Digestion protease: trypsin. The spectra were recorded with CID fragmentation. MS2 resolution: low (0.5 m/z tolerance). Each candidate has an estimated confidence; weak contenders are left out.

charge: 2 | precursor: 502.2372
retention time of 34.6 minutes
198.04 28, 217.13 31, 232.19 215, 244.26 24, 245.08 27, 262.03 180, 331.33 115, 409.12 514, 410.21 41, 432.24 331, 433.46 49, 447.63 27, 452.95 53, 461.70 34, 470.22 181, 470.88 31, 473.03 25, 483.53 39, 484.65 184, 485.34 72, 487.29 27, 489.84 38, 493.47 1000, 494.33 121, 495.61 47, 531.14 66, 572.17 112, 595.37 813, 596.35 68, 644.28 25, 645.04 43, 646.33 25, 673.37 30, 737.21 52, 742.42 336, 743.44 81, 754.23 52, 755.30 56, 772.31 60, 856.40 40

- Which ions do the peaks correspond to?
  232.19	y2
245.08	b2-NH3
262.03	b2
331.33	y3
409.12	b3
410.21	b3 iso1
432.24	y4
493.47	prec-H2O(2+)
572.17	b4
595.37	y5
596.35	y5 iso1
673.37	b5
742.42	y6
743.44	y6 iso1
754.23	b6-H2O
755.30	b6-NH3
772.31	b6
856.40	y7

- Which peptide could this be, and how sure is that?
  M[Oxidation]NFYTVGR, 0.99

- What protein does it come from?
  Phosphoglucomutase (SAMN02745229_01555, A0A1M5YL40, Butyrivibrio fibrisolvens), residues 67 to 74.